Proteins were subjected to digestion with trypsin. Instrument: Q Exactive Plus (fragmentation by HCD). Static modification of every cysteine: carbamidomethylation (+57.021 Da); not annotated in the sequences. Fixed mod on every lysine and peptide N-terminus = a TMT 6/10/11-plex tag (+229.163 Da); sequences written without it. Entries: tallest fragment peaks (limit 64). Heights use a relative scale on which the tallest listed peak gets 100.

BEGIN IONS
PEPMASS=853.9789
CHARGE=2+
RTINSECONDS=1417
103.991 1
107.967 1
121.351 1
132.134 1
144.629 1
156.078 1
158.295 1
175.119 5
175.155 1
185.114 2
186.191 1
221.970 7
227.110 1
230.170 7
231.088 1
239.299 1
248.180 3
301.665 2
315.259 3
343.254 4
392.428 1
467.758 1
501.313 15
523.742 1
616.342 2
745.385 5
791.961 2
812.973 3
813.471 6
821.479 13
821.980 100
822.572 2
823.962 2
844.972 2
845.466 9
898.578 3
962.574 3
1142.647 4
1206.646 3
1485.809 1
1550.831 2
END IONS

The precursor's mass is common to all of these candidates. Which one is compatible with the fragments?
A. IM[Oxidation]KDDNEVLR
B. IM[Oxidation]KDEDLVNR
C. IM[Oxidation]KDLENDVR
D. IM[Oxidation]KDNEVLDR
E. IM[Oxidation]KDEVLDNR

Chosen: B (IM[Oxidation]KDEDLVNR). The matched b and y ions number 4 for A, 7 for B, 4 for C, 4 for D and 5 for E.

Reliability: 0.99
Annotated peaks: 175.119 [y1], 230.170 [cleaved tag], 315.259 [a1], 343.254 [b1], 501.313 [y4], 616.342 [y5], 745.385 [y6], 821.980 [precursor-64^2+], 844.972 [precursor-18^2+], 845.466 [precursor-17^2+], 898.578 [b4-64], 962.574 [b4], 1142.647 [b6-64], 1206.646 [b6]